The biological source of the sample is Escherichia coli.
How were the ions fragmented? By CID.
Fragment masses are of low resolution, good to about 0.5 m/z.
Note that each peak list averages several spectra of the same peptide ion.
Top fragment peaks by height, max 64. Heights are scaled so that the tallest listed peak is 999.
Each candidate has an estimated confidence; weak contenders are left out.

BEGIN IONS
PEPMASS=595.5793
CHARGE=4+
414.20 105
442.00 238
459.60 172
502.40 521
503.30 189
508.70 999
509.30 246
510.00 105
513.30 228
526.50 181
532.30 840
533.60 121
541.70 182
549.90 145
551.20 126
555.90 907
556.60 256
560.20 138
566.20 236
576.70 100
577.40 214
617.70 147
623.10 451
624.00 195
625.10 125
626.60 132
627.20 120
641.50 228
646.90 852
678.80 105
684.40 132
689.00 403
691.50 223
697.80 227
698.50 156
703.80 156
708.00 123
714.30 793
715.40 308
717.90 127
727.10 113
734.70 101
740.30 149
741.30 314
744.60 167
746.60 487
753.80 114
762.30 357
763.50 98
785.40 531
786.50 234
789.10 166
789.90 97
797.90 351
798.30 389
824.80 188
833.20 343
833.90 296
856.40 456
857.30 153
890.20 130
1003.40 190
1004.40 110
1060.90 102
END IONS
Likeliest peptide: AAEGIAPKPLDANQM[+15.9949]AALVELLK, 99%
Intensity explained: 47%
Bonds covered: 8 of 22
Protein: Aconitate hydratase B (acnB, P36683)
Identified fragments: 442.00 [b5] | 502.40 [y4 or y9++] | 513.30 [b6] | 532.30 [b11++] | 623.10 [y11++ or y17+++] | 646.90 [y18+++] | 689.00 [b14++] | 714.30 [y6] | 715.40 [y6 iso1] | 746.60 [y21+++] | 762.30 [b15++] | 785.40 [y7] | 786.50 [y7 iso1] | 798.30 [b16++] | 833.20 [b17++] | 856.40 [y8] | 857.30 [y8 iso1] | 1003.40 [y9] | 1004.40 [y9 iso1]